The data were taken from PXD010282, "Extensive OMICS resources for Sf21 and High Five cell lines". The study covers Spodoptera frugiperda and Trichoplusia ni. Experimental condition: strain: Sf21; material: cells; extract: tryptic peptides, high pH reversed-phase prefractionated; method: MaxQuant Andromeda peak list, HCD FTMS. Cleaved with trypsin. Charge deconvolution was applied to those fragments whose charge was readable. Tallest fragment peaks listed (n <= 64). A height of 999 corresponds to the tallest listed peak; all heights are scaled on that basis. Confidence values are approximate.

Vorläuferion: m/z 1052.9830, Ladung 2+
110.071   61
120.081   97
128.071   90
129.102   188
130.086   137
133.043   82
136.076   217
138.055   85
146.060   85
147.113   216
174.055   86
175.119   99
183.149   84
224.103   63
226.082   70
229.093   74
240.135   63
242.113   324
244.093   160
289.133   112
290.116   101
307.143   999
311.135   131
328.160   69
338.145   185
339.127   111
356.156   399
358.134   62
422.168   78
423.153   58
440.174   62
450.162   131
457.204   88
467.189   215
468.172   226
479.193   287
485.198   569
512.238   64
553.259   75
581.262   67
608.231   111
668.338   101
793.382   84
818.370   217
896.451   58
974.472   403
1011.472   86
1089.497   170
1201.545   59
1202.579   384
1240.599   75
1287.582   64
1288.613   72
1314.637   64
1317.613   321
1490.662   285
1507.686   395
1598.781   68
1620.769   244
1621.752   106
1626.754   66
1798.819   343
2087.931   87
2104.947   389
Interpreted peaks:
m/z 129.102: y1-H2O
m/z 130.086: y1-NH3
m/z 133.043: immonium C(cam)
m/z 147.113: y1
m/z 226.082: internal NE-H2O
m/z 229.093: internal NN
m/z 244.093: internal NE
m/z 289.133: y2-H2O
m/z 290.116: y2-NH3
m/z 307.143: y2
m/z 311.135: b3-NH3
m/z 328.160: b3
m/z 358.134: internal NNE
m/z 422.168: y3
m/z 440.174: b4-NH3
m/z 457.204: b4
m/z 479.193: y4
m/z 512.238: internal PLEGD
m/z 553.259: b5-NH3
m/z 608.231: y5
m/z 818.370: y7
m/z 974.472: y8
m/z 1089.497: y9
m/z 1202.579: y10
m/z 1287.582: b10
m/z 1317.613: y11
m/z 1598.781: a13
m/z 1626.754: b13
m/z 1798.819: b15
m/z 2104.947: precursor
Likeliest peptide: VNNELW[Dioxidation]DLDRPLEGDC[Carbamidomethyl]K (confidence 90%)
Mods: dioxidation on W6 and carbamidomethylation on C16 | Theoretical neutral mass: 2103.9531 Da | Error: -0.8 ppm | Explained intensity: 53% | Bond coverage: 12 of 16